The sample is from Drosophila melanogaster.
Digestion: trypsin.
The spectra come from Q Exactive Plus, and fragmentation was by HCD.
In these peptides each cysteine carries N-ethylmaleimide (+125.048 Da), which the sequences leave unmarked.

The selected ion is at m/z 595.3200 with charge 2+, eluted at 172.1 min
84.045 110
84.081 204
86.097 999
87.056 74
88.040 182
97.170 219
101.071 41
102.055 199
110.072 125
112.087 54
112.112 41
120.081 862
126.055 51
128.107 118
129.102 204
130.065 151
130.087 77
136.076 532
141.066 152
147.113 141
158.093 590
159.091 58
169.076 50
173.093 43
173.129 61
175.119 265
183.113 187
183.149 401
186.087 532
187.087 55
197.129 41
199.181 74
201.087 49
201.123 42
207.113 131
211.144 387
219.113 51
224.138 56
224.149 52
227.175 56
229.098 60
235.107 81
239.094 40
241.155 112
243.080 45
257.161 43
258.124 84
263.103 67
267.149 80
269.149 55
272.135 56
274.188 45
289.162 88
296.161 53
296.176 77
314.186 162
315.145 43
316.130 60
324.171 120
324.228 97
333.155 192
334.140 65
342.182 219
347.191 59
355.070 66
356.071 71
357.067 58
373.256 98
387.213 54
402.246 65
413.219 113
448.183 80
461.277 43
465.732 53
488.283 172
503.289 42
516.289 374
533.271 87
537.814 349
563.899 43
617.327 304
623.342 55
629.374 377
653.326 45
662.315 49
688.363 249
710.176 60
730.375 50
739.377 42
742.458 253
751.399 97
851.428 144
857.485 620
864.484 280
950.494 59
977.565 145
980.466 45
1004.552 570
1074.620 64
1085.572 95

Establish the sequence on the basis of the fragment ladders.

The precursor m/z of 595.3200 at charge 2+ translates to a neutral mass of 1188.625 Da.

y ladder as read from the C-terminus, with water plus a proton (19.018) as the base:
y1 175.119: +156.101 = R
y2 289.162: +114.043 = N
y3 402.246: +113.084 = L/I
y4 516.289: +114.043 = N
y5 629.374: +113.085 = L/I
y6 742.458: +113.084 = L/I
y7 857.485: +115.027 = D
y8 1004.552: +147.067 = F
Delta mass, final y ion to intact peptide (MH+): 185.08 = tentatively A + N, or G + Q, order unknown

b ladder, read from the N-terminal end, beginning with a proton (1.007):
b2 186.087: +185.080 = tentatively A + N, or G + Q, order unknown
b3 333.155: +147.068 = F
b4 448.183: +115.028 = D

These steps get as far as [185.080 Da]FDLLNLNR, leaving the gaps open. L stands for leucine or isoleucine, which have the same mass.

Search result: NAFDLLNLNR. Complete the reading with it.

- NA: calculated 185.080, observed 185.080
The peptide's calculated mass is 1188.625 Da.

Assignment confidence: 99%
Fragment ions: 86.097 Imm-L/I, 120.081 Imm-F, 857.485 y7, 158.093 a2, 1004.552 y8, 186.087 b2, 629.374 y5, 516.289 y4, 175.119 y1, 742.458 y6, 333.155 b3, 88.040 Imm-D, 289.162 y2, 235.107 internal-FD-CO, 448.183 b4, 199.181 internal-LL-CO, 87.056 a1, 263.103 internal-FD, 334.140 internal-AFD, 402.246 y3, 316.130 b3-NH3, 272.135 y2-NH3, 227.175 internal-LL, 112.087 Imm-R-NH3, 219.113 internal-AF, 315.145 b3-H2O
Probable second peptide in the scan: LPIIQYLAEK, 2+, precursor 594.36. Ions: 147.113 y1, 211.144 b2, 324.228 b3, 347.191 y3, 623.342 y5, 751.399 y6, 864.484 y7, 977.565 y8, 1074.620 y9